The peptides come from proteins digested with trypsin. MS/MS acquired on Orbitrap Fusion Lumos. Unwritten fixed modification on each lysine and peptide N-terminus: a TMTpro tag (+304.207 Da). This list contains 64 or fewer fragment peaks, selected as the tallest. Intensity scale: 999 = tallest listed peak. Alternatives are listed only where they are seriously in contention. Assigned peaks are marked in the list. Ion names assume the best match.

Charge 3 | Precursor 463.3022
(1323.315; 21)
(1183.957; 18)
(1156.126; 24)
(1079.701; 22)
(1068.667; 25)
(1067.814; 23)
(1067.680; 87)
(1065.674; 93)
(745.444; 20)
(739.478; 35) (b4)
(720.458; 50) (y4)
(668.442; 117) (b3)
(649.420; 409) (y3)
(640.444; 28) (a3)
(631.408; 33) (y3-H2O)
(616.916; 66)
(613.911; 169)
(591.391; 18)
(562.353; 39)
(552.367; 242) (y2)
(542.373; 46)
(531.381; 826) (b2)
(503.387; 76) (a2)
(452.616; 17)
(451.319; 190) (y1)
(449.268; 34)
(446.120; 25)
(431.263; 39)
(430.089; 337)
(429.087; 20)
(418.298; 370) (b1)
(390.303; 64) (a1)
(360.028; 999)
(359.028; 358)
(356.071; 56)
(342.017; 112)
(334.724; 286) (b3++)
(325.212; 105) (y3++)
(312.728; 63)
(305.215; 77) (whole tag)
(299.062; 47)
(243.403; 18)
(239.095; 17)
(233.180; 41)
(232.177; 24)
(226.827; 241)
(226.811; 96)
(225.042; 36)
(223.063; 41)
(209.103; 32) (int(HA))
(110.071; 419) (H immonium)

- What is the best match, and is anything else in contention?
  LIHAPTK 0.99

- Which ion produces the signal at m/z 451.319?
  m/z 451.319 is due to y1, that is, the last residue (K), charge 1+.

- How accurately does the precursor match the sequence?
  The error is +0.3 ppm, given a calculated m/z of 463.3021.

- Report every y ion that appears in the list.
  y1, y2, y3 and y4.